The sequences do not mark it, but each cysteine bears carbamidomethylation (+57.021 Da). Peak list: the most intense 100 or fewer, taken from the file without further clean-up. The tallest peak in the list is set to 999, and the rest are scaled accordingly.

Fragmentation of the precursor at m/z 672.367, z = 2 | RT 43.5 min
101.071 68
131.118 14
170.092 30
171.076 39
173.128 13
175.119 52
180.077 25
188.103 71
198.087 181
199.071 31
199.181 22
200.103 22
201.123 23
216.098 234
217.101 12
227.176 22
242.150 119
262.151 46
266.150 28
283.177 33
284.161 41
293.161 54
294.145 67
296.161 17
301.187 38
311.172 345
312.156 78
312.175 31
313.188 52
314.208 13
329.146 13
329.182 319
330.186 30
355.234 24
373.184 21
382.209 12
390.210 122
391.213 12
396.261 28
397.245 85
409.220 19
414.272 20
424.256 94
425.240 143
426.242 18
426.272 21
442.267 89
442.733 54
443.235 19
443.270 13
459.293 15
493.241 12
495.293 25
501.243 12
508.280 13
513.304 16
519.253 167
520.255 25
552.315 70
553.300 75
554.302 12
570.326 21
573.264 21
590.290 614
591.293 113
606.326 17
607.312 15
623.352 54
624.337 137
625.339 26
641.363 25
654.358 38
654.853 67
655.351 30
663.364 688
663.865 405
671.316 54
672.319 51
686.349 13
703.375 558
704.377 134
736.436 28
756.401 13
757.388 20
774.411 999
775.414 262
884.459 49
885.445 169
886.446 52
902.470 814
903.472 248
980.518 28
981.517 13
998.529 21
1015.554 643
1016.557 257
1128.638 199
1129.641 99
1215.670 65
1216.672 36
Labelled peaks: 774.41 y7; 902.47 y8; 663.36 precursor-H2O++; 1015.55 y9; 590.29 y5; 703.38 y6; 663.87 precursor-H2O++ M+1; 311.17 b3-H2O; 329.18 b3; 775.41 y7 M+1; 1016.56 y9 M+1; 903.47 y8 M+1; 216.10 b2; 1128.64 y10; 198.09 b2-H2O; 885.45 y8-NH3; 519.25 y4; 425.24 b4-NH3; 624.34 b6-NH3; 704.38 y6 M+1; 390.21 y3; 242.15 int LQ; 591.29 y5 M+1; 1129.64 y10 M+1; 424.26 b4-H2O; 442.27 b4; 312.16 b3-NH3; 553.30 b5-NH3; 188.10 a2; 552.32 b5-H2O; 101.07 a1; 1215.67 y11; 623.35 b6-H2O; 442.73 y8-H2O++; 175.12 y1; 313.19 int LQA; 886.45 y8-NH3 M+1; 884.46 y8-H2O; 262.15 y2; 301.19 a3; 1216.67 y11 M+1; 199.07 b2-NH3; 312.18 b3-H2O M+1; 330.19 b3 M+1; 736.44 b7-H2O; 625.34 b6-NH3 M+1; 520.26 y4 M+1; 641.36 b6; 355.23 int ILQ; 201.12 int SI; 227.18 int IL; 200.10 int QA; 199.18 int IL-CO; 426.27 int ILQA; 573.26 y5-NH3; 570.33 b5; 373.18 y3-NH3; 998.53 y9-NH3; 757.39 y7-NH3; 414.27 a4; 443.24 y8-H2O++ M+1; 426.24 b4-NH3 M+1; 173.13 int SI-CO; 686.35 y6-NH3; 756.40 y7-H2O; 508.28 y9++; 329.15 int AEQ; 443.27 b4 M+1; 314.21 int SIL; 391.21 y3 M+1; 501.24 y4-H2O; 217.10 b2 M+1; 554.30 b5-NH3 M+1
Ranking:
- QSILQAIAEQSR - 99%
Mods: none
Share of listed intensity explained: 92%
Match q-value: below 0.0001
Source protein: RNA polymerase sigma factor RpoD (CLI71_08995, A0A0H5B938)
Protein positions: 115-126

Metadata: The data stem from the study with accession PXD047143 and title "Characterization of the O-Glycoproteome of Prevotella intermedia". Species: Prevotella intermedia ATCC 25611 = DSM 20706. Sample conditions: strain: ATCC 25611. The digestion used trypsin. Mass spectrometer used: Orbitrap Fusion Lumos.